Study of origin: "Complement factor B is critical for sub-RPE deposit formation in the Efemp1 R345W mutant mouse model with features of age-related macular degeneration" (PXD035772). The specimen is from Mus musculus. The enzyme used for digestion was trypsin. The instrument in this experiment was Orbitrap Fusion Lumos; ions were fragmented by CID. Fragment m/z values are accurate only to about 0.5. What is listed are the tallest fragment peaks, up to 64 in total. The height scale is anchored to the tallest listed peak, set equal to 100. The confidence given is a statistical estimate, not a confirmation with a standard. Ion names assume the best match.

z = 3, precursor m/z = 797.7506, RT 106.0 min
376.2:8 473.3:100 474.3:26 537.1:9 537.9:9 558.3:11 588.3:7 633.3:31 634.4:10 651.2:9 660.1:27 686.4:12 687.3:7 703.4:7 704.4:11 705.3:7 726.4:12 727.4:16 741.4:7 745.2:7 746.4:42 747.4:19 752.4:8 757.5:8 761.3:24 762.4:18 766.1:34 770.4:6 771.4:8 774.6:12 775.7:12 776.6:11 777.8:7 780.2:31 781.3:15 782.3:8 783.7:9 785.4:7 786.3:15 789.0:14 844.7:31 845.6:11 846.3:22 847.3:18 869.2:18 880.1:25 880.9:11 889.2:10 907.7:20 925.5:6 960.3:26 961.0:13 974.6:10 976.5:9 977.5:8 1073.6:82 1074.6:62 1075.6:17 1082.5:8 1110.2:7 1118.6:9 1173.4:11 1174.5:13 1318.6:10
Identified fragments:
376.2 → y1
473.3 → y2
633.3 → y3
704.4 → y4
761.3 → y5
976.5 → y7
1318.6 → y11
660.1 → y11²⁺
588.3 → b4
746.4 → b6
974.6 → b8
1073.6 → b9
844.7 → b16²⁺
880.1 → b17²⁺
960.3 → b18²⁺
686.4 → y4-H2O
766.1 → y13-H2O²⁺
474.3 → y2 iso1
634.4 → y3 iso1
747.4 → b6 iso1
1074.6 → b9 iso1
Putative IDs:
#1 [+229.1629]-GTTVSAPMVPSSASQGAC[+57.0215]PK[+229.1629] (0.99)
Modifications: a TMT 6/10/11-plex tag on the N-terminus, carbamidomethylation on C18 and a TMT 6/10/11-plex tag on K20 | Monoisotopic mass: 2390.2340 Da | Intensity explained: 55% | Bonds covered: 10 of 19 | From protein: LIM domain-containing protein 1 (Limd1, Q9QXD8) | Taxon: Mus musculus